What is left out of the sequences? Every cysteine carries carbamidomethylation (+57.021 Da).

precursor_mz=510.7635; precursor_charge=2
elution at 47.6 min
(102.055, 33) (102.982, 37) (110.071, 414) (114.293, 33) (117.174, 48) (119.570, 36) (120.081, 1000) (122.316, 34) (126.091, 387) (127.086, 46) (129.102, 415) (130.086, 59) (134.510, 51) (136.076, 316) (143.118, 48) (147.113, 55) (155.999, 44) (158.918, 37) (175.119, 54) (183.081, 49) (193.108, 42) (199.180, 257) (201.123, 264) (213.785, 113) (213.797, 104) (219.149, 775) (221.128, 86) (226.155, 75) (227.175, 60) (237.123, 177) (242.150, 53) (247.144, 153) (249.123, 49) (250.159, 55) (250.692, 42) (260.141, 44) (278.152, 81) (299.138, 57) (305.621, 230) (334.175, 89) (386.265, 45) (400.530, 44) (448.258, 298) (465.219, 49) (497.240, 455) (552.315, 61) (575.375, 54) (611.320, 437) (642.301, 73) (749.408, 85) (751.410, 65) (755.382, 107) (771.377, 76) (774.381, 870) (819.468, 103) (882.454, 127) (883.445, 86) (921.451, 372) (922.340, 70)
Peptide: VFYYK(ac)MK (almost certain, 99%)
Mods: acetylation on K5; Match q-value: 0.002; Protein match: 14-3-3 protein epsilon (Ywhae, P62259); Residues: 119-125; Taxon: Mus musculus; Stretches of unproven order: none
Assignments:
* 120.08 = immonium F
* 774.38 = y5
* 219.15 = a2
* 497.24 = int YYK(ac)
* 611.32 = y4
* 129.10 = y1-H2O
* 126.09 = immonium K(ac)-NH3
* 921.45 = y6
* 136.08 = immonium Y
* 448.26 = y3
* 247.14 = b2
* 334.18 = int YK(ac)
* 278.15 = y2
* 130.09 = y1-NH3
* 147.11 = y1
* 465.22 = int YK(ac)M
* 143.12 = immonium K(ac)
* 260.14 = y2-H2O

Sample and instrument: This one is from Mus musculus. The study asks how reduced PABPN1 levels cause muscle wasting by comparing proteome and acetylome of mouse muscles expressing shRNA against PABPN1 with control muscles. Acetylated peptides were enriched with anti-acetyl-lysine beads and analysed alongside total proteomes. Muscle protein reduced (DTT), alkylated (IAA), trypsin-digested; acetyl-lysine peptides enriched with PTMScan immunoaffinity beads, C18 cleanup; one-hour gradient on Q Exactive HF, technical duplicates. Sample conditions: genotype: PABPN1 knockdown (shRNA); extract: acetyl-lysine peptide enrichment. enzyme=trypsin.